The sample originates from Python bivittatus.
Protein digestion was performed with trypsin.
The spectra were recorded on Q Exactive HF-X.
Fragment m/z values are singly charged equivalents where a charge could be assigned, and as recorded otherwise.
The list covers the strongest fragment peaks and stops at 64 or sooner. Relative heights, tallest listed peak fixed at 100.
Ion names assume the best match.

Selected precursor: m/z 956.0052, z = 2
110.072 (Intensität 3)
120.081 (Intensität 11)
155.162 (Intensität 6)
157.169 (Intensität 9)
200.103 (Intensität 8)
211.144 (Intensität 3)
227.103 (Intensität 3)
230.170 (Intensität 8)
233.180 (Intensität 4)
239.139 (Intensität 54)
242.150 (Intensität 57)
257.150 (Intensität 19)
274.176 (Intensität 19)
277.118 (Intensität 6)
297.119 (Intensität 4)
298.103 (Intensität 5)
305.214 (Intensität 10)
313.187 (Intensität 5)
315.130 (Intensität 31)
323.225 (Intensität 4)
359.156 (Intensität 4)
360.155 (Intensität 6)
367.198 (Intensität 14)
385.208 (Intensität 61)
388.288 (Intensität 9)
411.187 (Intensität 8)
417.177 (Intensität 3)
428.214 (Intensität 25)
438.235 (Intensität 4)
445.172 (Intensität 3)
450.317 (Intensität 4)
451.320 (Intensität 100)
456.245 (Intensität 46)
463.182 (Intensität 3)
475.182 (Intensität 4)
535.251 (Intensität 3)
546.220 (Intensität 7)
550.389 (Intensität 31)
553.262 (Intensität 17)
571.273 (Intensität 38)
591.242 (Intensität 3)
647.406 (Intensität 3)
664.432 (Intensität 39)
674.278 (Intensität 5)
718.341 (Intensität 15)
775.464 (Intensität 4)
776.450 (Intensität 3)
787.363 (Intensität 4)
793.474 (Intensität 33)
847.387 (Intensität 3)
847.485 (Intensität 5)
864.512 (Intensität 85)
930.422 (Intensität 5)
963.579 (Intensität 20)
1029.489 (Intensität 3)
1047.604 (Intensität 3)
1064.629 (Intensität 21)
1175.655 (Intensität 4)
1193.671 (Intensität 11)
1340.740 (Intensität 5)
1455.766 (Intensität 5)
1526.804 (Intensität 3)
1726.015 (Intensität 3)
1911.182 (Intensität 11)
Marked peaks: 451.320: y1 +K(tmtpro), 550.389: y2 +V, 664.432: y3 +N, 793.474: y4 +E, 864.512: y5 +A, 963.579: y6 +V, 1064.629: y7 +T, 1193.671: y8 +E, 1340.740: y9 +F, 1455.766: y10 +D, 1526.804: y11 +A, 257.150: b2 +(ac)-TL, 385.208: b3 +Q, 456.245: b4 +A, 571.273: b5 +D, 718.341: b6 +F, 847.387: b7 +E, 647.406: y3-NH3, 775.464: y4-H2O, 776.450: y4-NH3, 847.485: y5-NH3, 1047.604: y7-NH3, 1175.655: y8-H2O, 239.139: b2-H2O, 367.198: b3-H2O, 438.235: b4-H2O, 553.262: b5-H2O, 930.422: b8-H2O, 1029.489: b9-H2O, 200.103: int QA, 242.150: int LQ, 277.118: int FE, 313.187: int LQA, 315.130: int QAD, 428.214: int LQAD, 463.182: int ADFE, 120.081: imm(F), 305.214: whole tag
Candidate peptides:
1) (ac)-TLQADFETVAENVK(tmtpro) | high
Mods: acetylation on the N-terminus and a TMTpro tag on K14
Elemental formula: C78[13C]7H136N18[15N]2O29
Monoisotopic mass: 1909.9958 Da
Share of listed intensity explained: 85%
Observed mass: 1909.996 Da
Order not shown by the fragments: T1-L2